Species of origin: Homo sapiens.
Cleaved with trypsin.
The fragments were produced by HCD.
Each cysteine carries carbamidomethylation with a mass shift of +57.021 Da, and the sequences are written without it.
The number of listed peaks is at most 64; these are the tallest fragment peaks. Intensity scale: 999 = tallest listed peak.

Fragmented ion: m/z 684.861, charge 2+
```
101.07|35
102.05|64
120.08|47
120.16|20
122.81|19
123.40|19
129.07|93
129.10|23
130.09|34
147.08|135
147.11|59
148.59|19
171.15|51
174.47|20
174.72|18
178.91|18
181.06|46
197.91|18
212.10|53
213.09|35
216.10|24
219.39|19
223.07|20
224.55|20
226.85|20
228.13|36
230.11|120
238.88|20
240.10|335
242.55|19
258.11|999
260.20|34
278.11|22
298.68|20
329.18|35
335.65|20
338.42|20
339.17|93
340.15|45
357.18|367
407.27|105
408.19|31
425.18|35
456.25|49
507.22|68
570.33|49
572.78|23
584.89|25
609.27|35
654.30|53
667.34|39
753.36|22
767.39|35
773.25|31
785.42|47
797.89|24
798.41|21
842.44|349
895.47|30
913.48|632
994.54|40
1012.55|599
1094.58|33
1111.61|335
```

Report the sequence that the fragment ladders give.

The precursor, m/z 684.861 with charge state 2+, has neutral mass 1367.707 Da.

y ladder as read from the C-terminus, with water plus a proton (19.018) as the base:
y1 147.11: +128.09 = K
y2 260.20: +113.09 = L/I
y3 407.27: +147.07 = F
y4 570.33: +163.06 = Y
y6 785.42: +215.09 = possibly N + T, or Q + S
y7 842.44: +57.02 = G
y8 913.48: +71.04 = A
y9 1012.55: +99.07 = V
y10 1111.61: +99.06 = V
MH+ - last y ion: 257.10 = possibly A + W, or E + Q

b ladder (N-terminus first), start = proton (1.007):
b2 258.11: +257.10 = possibly A + W, or C(+57.02) + P, or E + Q
b3 357.18: +99.07 = V
b4 456.25: +99.07 = V

Partial sequence: (257.10 Da)VVAG(215.09 Da)YFLK. I and L are not distinguished.

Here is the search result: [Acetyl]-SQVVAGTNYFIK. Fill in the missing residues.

257.10 = [Acetyl]-SQ (calculated 257.101)
215.09 = TN (calculated 215.091)
Peptide mass: 1367.709 Da (calculated).

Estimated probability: 99%
Ion assignments: 258.11 [b2], 913.48 [y8], 1012.55 [y9], 357.18 [b3], 842.44 [y7], 240.10 [b2-H2O], 1111.61 [y10], 230.11 [a2], 407.27 [y3], 129.07 [AG internal], 339.17 [b3-H2O], 102.05 [a1], 147.11 [y1], 570.33 [y4], 456.25 [b4], 120.08 [imm(F)], 785.42 [y6], 340.15 [b3-NH3], 994.54 [y9-H2O], 667.34 [b7-H2O], 228.13 [QV internal], 101.07 [imm(Q)], 329.18 [a3], 425.18 [NYF internal], 130.09 [y1-NH3], 260.20 [y2], 895.47 [y8-H2O], 216.10 [TN internal], 129.10 [y1-H2O], 278.11 [NY internal]